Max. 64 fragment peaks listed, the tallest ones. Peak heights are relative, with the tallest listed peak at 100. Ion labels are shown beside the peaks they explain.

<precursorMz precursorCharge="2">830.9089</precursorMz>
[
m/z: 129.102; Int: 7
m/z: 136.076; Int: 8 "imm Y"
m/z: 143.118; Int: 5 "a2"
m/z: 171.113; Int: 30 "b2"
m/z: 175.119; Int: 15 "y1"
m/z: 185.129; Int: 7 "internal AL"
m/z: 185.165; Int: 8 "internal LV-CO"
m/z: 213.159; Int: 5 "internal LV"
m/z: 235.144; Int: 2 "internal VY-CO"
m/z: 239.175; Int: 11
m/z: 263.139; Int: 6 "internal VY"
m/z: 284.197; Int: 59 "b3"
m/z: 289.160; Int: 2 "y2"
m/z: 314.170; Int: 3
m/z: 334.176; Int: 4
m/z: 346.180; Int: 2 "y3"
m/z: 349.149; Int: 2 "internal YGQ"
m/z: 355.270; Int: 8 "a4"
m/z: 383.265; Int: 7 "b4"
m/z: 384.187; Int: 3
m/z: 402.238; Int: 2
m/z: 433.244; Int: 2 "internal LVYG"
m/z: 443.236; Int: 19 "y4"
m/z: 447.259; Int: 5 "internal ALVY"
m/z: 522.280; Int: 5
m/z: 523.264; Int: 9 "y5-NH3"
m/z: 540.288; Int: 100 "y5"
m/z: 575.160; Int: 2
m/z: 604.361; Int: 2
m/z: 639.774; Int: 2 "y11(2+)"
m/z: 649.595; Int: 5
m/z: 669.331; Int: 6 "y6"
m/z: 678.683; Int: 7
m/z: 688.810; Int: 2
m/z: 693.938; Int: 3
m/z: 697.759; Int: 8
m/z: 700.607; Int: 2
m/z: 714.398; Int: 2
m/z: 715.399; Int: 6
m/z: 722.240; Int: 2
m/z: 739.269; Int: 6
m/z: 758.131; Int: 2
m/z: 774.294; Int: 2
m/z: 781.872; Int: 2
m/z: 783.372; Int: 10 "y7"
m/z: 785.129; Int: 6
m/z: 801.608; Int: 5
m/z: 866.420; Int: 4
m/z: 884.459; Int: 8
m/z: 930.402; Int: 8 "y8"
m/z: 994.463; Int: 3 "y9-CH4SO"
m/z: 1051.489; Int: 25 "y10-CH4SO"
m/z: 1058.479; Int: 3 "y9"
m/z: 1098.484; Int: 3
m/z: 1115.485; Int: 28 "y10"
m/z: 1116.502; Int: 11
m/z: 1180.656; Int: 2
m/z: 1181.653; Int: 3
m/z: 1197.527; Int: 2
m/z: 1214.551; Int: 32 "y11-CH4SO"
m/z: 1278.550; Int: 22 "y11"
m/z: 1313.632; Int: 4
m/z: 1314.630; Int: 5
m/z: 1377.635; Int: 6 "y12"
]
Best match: VALVYGQM(+15.99)NEPPGNR, very strong
Mods: oxidation on M8
Elemental formula: C71H113N21O23S
Monoisotopic mass: 1659.8039 Da
Precursor error: -0.4 ppm
Cleavages seen: 13 of 14
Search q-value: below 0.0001
Measured neutral mass: 1659.803 Da

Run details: The sample was digested using trypsin. Data were collected on Q Exactive.